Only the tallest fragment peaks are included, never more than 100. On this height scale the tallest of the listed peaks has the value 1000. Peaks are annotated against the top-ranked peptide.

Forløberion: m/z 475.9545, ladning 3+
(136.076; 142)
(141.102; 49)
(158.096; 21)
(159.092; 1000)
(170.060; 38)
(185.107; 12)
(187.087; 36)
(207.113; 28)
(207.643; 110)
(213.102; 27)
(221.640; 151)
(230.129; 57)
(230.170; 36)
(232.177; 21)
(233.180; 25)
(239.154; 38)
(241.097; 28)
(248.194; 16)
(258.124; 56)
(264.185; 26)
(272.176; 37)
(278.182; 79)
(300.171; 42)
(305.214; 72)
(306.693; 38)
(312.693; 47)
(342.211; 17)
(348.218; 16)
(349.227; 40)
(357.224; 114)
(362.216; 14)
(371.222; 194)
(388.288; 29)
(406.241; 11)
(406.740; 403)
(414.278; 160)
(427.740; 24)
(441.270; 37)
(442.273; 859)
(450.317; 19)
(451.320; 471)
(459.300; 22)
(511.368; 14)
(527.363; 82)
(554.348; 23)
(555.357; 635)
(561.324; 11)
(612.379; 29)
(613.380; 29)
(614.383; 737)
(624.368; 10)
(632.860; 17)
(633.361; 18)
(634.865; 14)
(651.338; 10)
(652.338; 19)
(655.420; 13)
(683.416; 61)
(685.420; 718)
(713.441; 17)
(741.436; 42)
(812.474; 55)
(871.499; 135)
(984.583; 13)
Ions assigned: b1 2+ (221.640) | b2 2+ (278.182) | cleaved tag (305.214) | b3 2+ (306.693) | a1 (414.278) | y5-NH3 2+ (427.740) | b1 (442.273) | y1 (451.320) | a2 (527.363) | b2 (555.357) | b3 (612.379) | y5 (871.499) | y6 (984.583)
Proposed peptide: (tmtpro)-HLGEPHK(tmtpro) (90%)
Mods: a TMTpro tag on the N-terminus and a TMTpro tag on K7
Chemical formula: C52[13C]14H106N14[15N]4O16
Theoretical neutral mass: 1424.8385 Da
Cleavages seen: 4 of 6
Neutral mass: 1424.842 Da

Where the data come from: The sample was obtained from Mus musculus. The sample: extract: streptavidin-enriched biotinylated proteins; fraction: fraction 10. Digestion enzyme: trypsin. Peptides were fragmented with HCD.